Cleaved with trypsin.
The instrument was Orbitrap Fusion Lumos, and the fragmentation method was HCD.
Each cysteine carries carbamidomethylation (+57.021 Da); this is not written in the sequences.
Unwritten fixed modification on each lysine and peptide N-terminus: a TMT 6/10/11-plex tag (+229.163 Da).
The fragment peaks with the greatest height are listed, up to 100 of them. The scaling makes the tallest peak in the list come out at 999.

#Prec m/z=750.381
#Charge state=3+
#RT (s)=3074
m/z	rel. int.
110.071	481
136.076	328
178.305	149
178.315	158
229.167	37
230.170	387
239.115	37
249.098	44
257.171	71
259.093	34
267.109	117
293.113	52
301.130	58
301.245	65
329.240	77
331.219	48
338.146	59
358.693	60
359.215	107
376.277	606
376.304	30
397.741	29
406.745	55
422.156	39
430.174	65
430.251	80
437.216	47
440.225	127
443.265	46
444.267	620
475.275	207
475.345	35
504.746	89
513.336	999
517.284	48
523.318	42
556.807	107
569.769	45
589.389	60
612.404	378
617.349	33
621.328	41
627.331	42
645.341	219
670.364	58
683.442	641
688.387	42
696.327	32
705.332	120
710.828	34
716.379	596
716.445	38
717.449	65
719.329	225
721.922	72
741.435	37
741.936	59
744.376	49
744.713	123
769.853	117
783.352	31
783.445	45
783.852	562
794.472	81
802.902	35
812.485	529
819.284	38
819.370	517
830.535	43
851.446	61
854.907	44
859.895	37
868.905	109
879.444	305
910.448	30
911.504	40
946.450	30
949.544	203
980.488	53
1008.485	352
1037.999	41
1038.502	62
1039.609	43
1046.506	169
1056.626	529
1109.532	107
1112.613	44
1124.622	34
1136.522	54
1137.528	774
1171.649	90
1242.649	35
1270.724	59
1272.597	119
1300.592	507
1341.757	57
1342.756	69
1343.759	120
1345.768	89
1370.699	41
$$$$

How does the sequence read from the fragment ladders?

With m/z 750.381 and charge 3+, the precursor has a neutral mass of 2248.121 Da.

The y ladder begins at 19.018 (water plus a proton) and is read from the C-terminus:
y1 376.277: +357.259 = K(+229.16)
y2 513.336: +137.059 = H
y3 612.404: +99.068 = V
y4 683.442: +71.038 = A
y5 812.485: +129.043 = E
y6 949.544: +137.059 = H
y7 1112.613: +163.069 = Y
y9 1370.699: +258.086 = a gap consistent with E + E
Interval from the last y ion to the full peptide (MH+): 878.43 = an unresolved gap

Reading from the N-terminal end, the b series starts at a proton (1.007):
b1 359.215: +358.208 = E with the terminal +229.16
b2 430.251: +71.036 = A
b3 517.284: +87.033 = S
b4 645.341: +128.057 = Q
b5 716.379: +71.038 = A
b6 879.444: +163.065 = Y
b7 1008.485: +129.041 = E
b8 1137.528: +129.043 = E
b9 1300.592: +163.064 = Y

Spectrum assigned to EASQAYEEYHEAVHK (calc. 2248.117 Da).

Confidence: 99%
Marked peaks:
110.071  H immonium
136.076  Y immonium
230.170  cleaved tag
239.115  int. HE-CO
249.098  int. HE-H2O
257.171  y2++
259.093  int. EE
267.109  int. HE
293.113  int. YE
301.130  int. YH
331.219  a1
338.146  int. HEA
359.215  b1
376.277  y1
397.741  y5-H2O++
406.745  y5++
422.156  int. YEE
430.174  int. EYH
430.251  b2
437.216  int. HEAV
475.275  y6++
513.336  y2
517.284  b3
556.807  y7++
612.404  y3
617.349  a4
621.328  y8++
627.331  b4-H2O
645.341  b4
683.442  y4
688.387  a5
716.379  b5
719.329  b10++
744.376  parent-H2O+++
744.713  parent-H2O+++ M+1
783.852  b11++
794.472  y5-H2O
802.902  y11++
812.485  y5
819.370  b12++
851.446  a6
859.895  b13-H2O++
868.905  b13++
879.444  b6
910.448  y13++
949.544  y6
980.488  a7
1008.485  b7
1109.532  a8
1112.613  y7
1137.528  b8
1272.597  a9
1300.592  b9
1370.699  y9